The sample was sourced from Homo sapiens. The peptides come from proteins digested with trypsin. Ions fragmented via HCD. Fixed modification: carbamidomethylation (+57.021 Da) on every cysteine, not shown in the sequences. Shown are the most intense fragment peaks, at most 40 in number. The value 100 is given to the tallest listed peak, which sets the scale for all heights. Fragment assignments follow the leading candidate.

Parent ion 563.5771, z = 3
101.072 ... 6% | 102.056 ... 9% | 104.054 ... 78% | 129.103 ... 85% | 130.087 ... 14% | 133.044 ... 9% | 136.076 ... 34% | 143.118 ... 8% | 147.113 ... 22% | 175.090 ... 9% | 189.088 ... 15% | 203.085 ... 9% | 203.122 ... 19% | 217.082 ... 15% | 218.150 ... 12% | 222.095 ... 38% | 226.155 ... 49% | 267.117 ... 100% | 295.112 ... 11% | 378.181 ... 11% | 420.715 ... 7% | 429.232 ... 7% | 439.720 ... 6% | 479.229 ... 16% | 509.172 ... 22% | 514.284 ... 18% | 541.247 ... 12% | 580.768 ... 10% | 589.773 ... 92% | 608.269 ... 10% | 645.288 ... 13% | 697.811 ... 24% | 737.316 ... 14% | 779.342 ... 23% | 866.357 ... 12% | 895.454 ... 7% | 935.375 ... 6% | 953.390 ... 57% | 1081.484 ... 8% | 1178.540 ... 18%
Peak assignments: 102.06 [Imm-E]; 104.05 [Imm-M]; 129.10 [y1-H2O]; 130.09 [y1-NH3]; 133.04 [Imm-C(cam)]; 136.08 [Imm-Y]; 147.11 [y1]; 189.09 [internal SE-CO]; 217.08 [internal SE]; 218.15 [y2]; 226.16 [internal PK]; 267.12 [a2]; 295.11 [b2]; 378.18 [y3]; 479.23 [y4]; 541.25 [y9^2]; 580.77 [y10-H2O^2]; 589.77 [y10^2]; 608.27 [y5]; 645.29 [y11-H2O^2]; 697.81 [y12^2]; 737.32 [y6]; 779.34 [y13^2]; 866.36 [y7]; 935.38 [b8-NH3]; 953.39 [y8]; 1081.48 [y9]; 1178.54 [y10]
Best candidate: MYSEPKSEEETCAK
Estimated probability: 0.99
Competing matches: n/a
Elemental formula: C69H109N17O28S2
Precursor mass error: +1.5 ppm
Backbone bonds with an ion: 12 of 13
From protein: A-kinase anchor protein 3 (AKAP3, O75969)
Location: 434-447
Order taken from the database: S3-E4